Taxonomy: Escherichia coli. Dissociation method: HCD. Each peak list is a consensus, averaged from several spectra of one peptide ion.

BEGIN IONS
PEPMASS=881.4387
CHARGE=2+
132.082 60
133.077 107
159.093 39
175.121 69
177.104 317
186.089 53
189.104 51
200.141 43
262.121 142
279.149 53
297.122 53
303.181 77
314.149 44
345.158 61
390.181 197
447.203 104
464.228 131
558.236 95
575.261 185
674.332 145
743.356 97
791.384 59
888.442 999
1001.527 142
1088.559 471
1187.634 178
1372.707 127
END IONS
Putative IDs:
#1 [Carbamidomethyl]-FGQGQVSLPGGCT[Carbamidomethyl]IGAR - almost certain, 99%
Molecular formula: C74H120N24O24S
Calculated monoisotopic mass: 1760.8628 Da
Bonds covered: 10 of 16
Protein: UDP-N-acetylglucosamine 1-carboxyvinyltransferase (murA, P0A749)
Protein's organism: Escherichia coli
Order not shown by the fragments: F1-G2, G10-I14, G15-A16
Peak labels: 888.44 (y9) | 1088.56 (y11) | 177.10 (a1) | 390.18 (b3) | 575.26 (b5) | 1187.63 (y12) | 674.33 (b6) | 262.12 (b2) | 1001.53 (y10) | 1372.71 (y14) | 447.20 (b4) | 743.36 (b7-18) | 558.24 (b5-17) | 303.18 (y3) | 175.12 (y1) | 791.38 (y8) | 186.09 (internal-GQ) | 314.15 (internal-QGQ)